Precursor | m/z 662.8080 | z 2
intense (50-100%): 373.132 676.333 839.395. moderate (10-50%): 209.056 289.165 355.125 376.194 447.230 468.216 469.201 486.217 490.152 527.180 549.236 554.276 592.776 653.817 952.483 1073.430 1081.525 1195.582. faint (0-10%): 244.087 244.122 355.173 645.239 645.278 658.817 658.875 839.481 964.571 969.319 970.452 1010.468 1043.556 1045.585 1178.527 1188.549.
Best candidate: ENELYTQASNR
Probability correct: 99%
Not ruled out: nothing close
Calculated mass: 1323.6055 Da
Intensity explained: 72%
Bonds covered: 8 of 10
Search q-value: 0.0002
Neutral mass: 1323.601 Da
Order not fixed by the main ion series: T6-Q7, N10-R11
Explained peaks: {"289.17": "y2+", "355.13": "b3-H2O+", "373.13": "b3+", "376.19": "y3+", "447.23": "y4+", "468.22": "b4-H2O+", "469.20": "b4-NH3+", "486.22": "b4+", "653.82": "prec-H2O++", "676.33": "y6+", "839.40": "y7+", "952.48": "y8+", "1081.53": "y9+", "1178.53": "y10-NH3+", "1195.58": "y10+"}

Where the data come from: Sample details: organism: Schwanniomyces etchellsii; strain: CECT 11406; material: yeast cells. For digestion, trypsin was used. Run on TripleTOF 6600+.